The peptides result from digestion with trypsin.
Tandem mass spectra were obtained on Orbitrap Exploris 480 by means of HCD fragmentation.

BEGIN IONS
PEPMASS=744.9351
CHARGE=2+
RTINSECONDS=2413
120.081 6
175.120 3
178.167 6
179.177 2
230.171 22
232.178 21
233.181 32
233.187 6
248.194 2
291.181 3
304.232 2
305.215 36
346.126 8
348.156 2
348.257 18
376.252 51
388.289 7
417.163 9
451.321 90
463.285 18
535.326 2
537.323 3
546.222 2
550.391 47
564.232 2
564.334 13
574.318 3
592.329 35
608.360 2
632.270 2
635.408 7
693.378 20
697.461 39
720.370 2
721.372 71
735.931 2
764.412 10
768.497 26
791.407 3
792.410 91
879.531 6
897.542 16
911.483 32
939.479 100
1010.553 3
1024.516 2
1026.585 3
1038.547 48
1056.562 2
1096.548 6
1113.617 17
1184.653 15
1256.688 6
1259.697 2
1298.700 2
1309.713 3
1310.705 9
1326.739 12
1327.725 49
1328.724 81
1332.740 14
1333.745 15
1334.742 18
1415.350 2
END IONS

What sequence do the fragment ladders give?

Taking the precursor at m/z 744.9351 with its charge of 2+, we get a neutral mass of 1487.856 Da.

The y series goes from the C-terminus, and its starting value is water plus a proton (19.018):
y1 451.321: +432.303 = K(+304.21)
y2 550.391: +99.070 = V
y3 697.461: +147.070 = F
y4 768.497: +71.036 = A
y5 897.542: +129.045 = E
y6 1026.585: +129.043 = E
y7 1113.617: +87.032 = S
Whole peptide (MH+) minus the last y ion: 375.25 = A with the terminal +304.21

b ladder as read from the N-terminus, with a proton (1.007) as the base:
b1 376.252: +375.245 = A with the terminal +304.21
b2 463.285: +87.033 = S
b3 592.329: +129.044 = E
b4 721.372: +129.043 = E
b5 792.410: +71.038 = A
b6 939.479: +147.069 = F
b7 1038.547: +99.068 = V
Final b -> MH+ less water: 432.31 = K(+304.21)

We match the spectrum to [+304.2071]-ASEEAFVK[+304.2071], calculated mass 1487.848 Da.

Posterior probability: 99%
Ion assignments:
- 120.081: imm F
- 305.215: tag ion
- 346.126: int. SEE
- 348.156: int. EAF
- 348.257: a1
- 376.252: b1
- 417.163: int. SEEA
- 451.321: y1
- 463.285: b2
- 550.391: y2
- 564.334: a3
- 574.318: b3-H2O
- 592.329: b3
- 693.378: a4
- 697.461: y3
- 721.372: b4
- 735.931: precursor-H2O++
- 764.412: a5
- 768.497: y4
- 792.410: b5
- 879.531: y5-H2O
- 897.542: y5
- 911.483: a6
- 939.479: b6
- 1010.553: a7
- 1026.585: y6
- 1038.547: b7
- 1113.617: y7